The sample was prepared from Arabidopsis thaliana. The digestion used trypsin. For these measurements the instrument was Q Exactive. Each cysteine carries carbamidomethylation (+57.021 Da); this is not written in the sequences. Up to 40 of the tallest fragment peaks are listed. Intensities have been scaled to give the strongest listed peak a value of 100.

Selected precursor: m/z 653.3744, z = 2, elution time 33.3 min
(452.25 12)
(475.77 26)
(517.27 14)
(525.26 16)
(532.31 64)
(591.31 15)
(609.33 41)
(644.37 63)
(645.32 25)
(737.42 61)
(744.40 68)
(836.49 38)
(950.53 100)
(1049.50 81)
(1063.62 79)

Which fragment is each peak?
- b4-H2O, 452.25
- y8++, 475.77
- y9++, 532.31
- y5-H2O, 591.31
- y5, 609.33
- p-H2O++, 644.37
- y6, 737.42
- y7, 836.49
- y8, 950.53
- y9, 1063.62

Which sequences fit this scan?
EIINVKSFIDK - 99%

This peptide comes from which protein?
Oxygen-evolving enhancer protein 3-2, chloroplastic (PSBQ2, Q41932), residues 139 to 149 (other genes whose proteins hold it: 1).